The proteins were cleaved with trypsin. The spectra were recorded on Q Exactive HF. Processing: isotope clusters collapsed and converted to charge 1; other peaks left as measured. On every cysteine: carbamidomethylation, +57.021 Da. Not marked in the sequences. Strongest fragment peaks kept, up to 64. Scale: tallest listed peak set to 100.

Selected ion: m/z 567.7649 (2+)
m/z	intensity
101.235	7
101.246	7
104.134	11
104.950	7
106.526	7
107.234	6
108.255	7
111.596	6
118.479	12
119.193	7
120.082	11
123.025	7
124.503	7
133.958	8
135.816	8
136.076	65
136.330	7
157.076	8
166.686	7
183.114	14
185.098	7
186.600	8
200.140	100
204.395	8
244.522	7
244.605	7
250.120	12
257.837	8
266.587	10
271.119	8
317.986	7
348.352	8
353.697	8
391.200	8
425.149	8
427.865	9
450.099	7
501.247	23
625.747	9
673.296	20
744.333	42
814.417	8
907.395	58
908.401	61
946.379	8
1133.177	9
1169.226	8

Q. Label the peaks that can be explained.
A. 501.247 y3 +YYR | 673.296 y5 +GD | 744.333 y6 +A | 907.395 y7 +Y | 391.200 b3 +NLY | 200.140 a2 | 136.076 Y immonium | 908.401 y7 13C

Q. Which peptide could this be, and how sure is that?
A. NLYAGDYYR 98%

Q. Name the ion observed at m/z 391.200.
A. m/z 391.200 is identified as b3, representing the first 3 residues (NLY), charge 1+.

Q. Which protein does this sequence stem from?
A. Epithelial discoidin domain-containing receptor 1 (Ddr1, Q03146), residues 788 to 796.

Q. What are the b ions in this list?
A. b3.